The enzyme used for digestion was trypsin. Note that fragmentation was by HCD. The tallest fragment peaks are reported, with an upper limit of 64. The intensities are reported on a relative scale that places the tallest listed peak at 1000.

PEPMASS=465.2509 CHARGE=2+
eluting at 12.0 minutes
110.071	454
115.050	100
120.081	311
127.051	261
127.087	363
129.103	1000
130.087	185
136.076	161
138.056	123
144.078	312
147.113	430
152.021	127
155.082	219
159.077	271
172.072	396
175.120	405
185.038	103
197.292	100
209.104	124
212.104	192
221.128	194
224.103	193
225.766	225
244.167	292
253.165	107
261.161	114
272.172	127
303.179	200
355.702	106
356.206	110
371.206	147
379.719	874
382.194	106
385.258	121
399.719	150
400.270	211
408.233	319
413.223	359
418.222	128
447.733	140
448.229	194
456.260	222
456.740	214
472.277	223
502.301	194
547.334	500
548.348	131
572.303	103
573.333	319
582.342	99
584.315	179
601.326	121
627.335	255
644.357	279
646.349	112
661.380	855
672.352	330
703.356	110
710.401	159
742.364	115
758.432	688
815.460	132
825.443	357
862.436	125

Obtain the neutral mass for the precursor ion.
928.487 Da [(m/z − 1.00728) × 2].

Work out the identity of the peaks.
m/z 147.113: y1 +K
m/z 244.167: y2 +P
m/z 400.270: y3 +R
m/z 547.334: y4 +F
m/z 661.380: y5 +N
m/z 758.432: y6 +P
m/z 379.719: y6 2+
m/z 815.460: y7 +G
m/z 408.233: y7 2+
m/z 172.072: b2 +NG
m/z 129.103: y1-H2O
m/z 130.087: y1-NH3
m/z 644.357: y5-NH3
m/z 371.206: y6-NH3 2+
m/z 399.719: y7-NH3 2+
m/z 144.078: a2
m/z 456.740: parent-NH3 2+
m/z 418.222: internal NFR
m/z 120.081: F immonium

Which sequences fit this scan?
1. NGPNFRPK, probability 0.99

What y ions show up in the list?
y1, y2, y3, y4, y5, y6 and y7.

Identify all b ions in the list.
b2.

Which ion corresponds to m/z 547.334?
The signal at m/z 547.334 corresponds to y4, namely the last 4 residues (FRPK), charge 1+.

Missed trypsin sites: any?
Missed sites: 0.